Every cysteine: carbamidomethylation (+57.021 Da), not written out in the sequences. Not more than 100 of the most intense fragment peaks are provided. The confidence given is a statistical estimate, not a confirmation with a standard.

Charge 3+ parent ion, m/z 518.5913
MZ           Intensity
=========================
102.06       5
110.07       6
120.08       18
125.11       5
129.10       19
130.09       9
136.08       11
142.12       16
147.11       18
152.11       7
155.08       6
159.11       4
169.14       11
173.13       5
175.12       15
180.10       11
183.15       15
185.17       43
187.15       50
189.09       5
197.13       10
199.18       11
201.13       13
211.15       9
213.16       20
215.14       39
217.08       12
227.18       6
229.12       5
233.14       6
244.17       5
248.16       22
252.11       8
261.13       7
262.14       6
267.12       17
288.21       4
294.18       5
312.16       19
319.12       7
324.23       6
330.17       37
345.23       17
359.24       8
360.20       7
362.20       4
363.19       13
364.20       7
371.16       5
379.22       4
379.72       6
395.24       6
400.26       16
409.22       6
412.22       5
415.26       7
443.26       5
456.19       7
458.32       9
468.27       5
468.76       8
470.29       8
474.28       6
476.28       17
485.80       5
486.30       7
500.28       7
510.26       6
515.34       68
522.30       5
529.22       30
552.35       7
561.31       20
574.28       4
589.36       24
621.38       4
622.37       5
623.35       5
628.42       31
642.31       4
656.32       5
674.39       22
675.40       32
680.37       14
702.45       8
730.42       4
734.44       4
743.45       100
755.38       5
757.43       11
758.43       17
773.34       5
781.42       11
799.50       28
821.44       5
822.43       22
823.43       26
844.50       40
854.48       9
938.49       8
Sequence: NHGYGPFTGLDTFK
Conf.: 0.90
Next best: none close
Mods: none; Formula: C72H100N18O21; Theoretical neutral mass: 1552.7310 Da; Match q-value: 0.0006; Precursor neutral mass: 1552.752 Da
Fragment annotation: y1+ +K (147.11); y2+ +F (294.18); y3+ +T (395.24); y4+ +D (510.26); y5+ +L (623.35); y6+ +G (680.37); y7+ +T (781.42); b2+ +NH (252.11); b5+ +GYG (529.22); b7+ +PF (773.34); y1-H2O+ (129.10); y1-NH3+ (130.09); immonium H (110.07); immonium F (120.08); immonium Y (136.08)
Probable co-eluting peptide: VLM[+15.9949]LSDLAR (2+, m/z 517.30): y1+ (175.12); b2+ (213.16); y3+ (359.24); b3+ (360.20); y4+ (474.28); y5+ (561.31); y6+ (674.39)

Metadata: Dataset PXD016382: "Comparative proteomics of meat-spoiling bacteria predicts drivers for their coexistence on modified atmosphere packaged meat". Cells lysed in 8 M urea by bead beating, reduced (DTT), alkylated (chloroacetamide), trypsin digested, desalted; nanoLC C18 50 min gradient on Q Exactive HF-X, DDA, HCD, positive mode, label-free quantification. Experimental condition: material: bacterial cells; medium: meat simulation medium; time: exponential growth phase. Proteolytic enzyme: trypsin. Setup: Q Exactive HF-X, HCD.